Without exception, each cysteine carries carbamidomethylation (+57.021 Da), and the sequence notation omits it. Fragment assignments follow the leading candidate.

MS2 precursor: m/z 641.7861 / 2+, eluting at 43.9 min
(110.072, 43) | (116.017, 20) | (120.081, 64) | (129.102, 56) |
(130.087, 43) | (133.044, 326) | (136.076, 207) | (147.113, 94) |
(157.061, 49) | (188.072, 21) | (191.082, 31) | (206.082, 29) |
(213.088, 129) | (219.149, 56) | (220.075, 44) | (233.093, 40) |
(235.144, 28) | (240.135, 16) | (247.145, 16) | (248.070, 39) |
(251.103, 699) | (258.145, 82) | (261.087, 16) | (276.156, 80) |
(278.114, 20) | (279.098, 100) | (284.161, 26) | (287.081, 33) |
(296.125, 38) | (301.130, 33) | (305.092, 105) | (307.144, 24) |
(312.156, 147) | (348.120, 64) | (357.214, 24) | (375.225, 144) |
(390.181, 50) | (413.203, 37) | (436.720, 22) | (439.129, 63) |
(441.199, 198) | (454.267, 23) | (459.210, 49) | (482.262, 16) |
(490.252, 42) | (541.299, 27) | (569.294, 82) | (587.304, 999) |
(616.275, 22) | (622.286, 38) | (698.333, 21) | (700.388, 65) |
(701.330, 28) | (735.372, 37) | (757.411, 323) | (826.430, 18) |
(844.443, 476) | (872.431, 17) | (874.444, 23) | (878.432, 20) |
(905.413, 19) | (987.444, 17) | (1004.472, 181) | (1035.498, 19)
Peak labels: 147.113 (y1 +K); 276.156 (y2 +E); 375.225 (y3 +V); 490.252 (y4 +D); 587.304 (y5 +P); 700.388 (y6 +L); 757.411 (y7 +G); 844.443 (y8 +S); 1004.472 (y9 +C); 279.098 (b2 +DY); 439.129 (b3 +C); 129.102 (y1-H2O); 130.087 (y1-NH3); 258.145 (y2-H2O); 357.214 (y3-H2O); 569.294 (y5-H2O); 826.430 (y8-H2O); 987.444 (y9-NH3); 261.087 (b2-H2O); 251.103 (a2); 213.088 (int. PD); 220.075 (int. CS-CO); 248.070 (int. CS); 287.081 (int. CSG-H2O); 305.092 (int. CSG); 312.156 (int. PDV); 441.199 (int. PDVE); 133.044 (C(cam) immonium); 136.076 (Y immonium)
Sequence: DYCSGLPDVEK (0.99)
Mods: only the fixed ones; Monoisotopic mass: 1281.5547 Da; Matched intensity: 82%; Neutral mass: 1281.558 Da; Residues whose order the peaks leave open: D1-Y2

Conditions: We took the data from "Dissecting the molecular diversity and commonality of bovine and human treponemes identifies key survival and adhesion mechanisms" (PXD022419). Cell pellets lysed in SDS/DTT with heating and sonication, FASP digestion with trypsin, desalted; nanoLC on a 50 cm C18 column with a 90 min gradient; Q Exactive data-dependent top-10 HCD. Sample conditions: organism: Treponema phagedenis; material: cell pellet. The protein sample was treated with trypsin for digestion. The mass spectrometer used for acquisition was Q Exactive.